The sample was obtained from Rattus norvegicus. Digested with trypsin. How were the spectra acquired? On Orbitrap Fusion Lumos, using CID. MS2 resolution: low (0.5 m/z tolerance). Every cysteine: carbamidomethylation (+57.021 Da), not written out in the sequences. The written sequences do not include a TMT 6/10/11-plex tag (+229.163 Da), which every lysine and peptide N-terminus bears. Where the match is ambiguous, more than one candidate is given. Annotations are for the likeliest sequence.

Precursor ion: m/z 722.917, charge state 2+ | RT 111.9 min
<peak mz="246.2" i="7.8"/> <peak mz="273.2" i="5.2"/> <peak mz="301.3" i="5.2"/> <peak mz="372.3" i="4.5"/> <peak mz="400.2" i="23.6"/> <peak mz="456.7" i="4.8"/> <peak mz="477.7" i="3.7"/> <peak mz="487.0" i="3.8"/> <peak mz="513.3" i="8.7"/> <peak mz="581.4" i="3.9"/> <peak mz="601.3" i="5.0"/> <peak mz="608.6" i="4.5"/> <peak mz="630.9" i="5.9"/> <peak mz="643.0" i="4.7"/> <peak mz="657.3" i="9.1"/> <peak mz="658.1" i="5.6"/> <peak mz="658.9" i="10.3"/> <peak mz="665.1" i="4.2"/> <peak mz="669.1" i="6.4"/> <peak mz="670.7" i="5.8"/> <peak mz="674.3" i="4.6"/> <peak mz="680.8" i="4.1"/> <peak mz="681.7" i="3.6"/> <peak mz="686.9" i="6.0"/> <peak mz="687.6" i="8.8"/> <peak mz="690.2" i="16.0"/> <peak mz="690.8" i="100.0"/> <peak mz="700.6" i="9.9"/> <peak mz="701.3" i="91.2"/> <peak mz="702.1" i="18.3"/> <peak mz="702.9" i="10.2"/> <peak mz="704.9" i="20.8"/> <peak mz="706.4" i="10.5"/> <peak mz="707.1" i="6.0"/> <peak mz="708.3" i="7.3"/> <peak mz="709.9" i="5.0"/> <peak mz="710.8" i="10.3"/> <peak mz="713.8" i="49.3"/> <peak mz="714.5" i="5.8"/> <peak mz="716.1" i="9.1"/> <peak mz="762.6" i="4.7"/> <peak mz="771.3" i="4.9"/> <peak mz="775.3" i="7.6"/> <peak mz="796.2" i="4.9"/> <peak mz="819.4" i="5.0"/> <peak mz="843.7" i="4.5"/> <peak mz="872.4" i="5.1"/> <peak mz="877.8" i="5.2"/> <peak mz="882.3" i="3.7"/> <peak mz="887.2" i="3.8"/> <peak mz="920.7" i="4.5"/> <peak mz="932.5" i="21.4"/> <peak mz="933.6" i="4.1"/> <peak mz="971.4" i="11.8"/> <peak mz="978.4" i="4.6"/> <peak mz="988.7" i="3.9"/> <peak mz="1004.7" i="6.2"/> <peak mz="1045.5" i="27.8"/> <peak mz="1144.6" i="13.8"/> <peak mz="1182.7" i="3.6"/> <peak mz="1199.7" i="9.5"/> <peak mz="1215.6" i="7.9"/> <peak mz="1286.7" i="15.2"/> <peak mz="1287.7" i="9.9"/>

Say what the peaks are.
246.2 = y2 +AR, 674.3 = y6, 932.5 = y9 +GSN, 1045.5 = y10 +I, 1144.6 = y11 +V, 301.3 = b1 +A, 400.2 = b2 +V, 513.3 = b3 +I, 657.3 = b5 +GS, 872.4 = b7 +NT, 971.4 = b8 +V, 1199.7 = b10 +VE, 1182.7 = b10-NH3, 273.2 = a1, 372.3 = a2, 713.8 = p-H2O^2, 933.6 = y9 13C

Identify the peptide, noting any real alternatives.
AVIGSNTVVEAR, very high

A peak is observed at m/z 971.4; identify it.
m/z 971.4, ion b8, the first 8 residues (AVIGSNTV), charge 1+.

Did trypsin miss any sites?
No site was missed.

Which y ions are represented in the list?
y2, y6, y9, y10 and y11.

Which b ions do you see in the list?
b1, b2, b3, b5, b7, b8 and b10.